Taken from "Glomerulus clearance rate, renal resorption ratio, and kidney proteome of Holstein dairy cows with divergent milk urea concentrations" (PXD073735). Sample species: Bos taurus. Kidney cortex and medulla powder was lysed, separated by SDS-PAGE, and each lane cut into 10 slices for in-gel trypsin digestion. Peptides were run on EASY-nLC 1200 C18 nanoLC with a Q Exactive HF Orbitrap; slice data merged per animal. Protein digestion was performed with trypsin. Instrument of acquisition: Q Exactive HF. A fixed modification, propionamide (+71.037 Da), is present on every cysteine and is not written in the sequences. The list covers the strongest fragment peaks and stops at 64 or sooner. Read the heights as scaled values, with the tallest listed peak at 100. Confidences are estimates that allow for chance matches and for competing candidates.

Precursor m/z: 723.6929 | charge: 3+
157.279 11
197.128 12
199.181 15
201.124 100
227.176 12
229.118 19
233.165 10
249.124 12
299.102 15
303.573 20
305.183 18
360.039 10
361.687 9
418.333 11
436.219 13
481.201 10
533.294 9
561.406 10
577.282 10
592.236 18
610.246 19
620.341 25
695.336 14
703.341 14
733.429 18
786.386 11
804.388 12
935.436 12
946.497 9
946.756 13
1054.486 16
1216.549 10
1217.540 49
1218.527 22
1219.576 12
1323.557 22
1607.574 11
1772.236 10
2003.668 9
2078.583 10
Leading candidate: KADCTITMADSDLLALMTGK, probability 90%
Chemical formula: C90H157N23O32S3
Share of listed intensity explained: 22%
Backbone bonds with an ion: 8 of 19
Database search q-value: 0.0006
Protein: Sterol carrier protein 2 (SCP2, P07857)
Position in protein: 488-507
Species: Bos taurus
Precursor neutral mass: 2168.057 Da
Order taken from the database: K1-I6, A9-D12, A15-L16, T18-K20
What each peak is:
m/z 305.18: y3
m/z 436.22: y4
m/z 620.34: y6
m/z 703.34: b6
m/z 733.43: y7
m/z 786.39: b7-H2O
m/z 804.39: b7
m/z 935.44: b8
m/z 1323.56: b12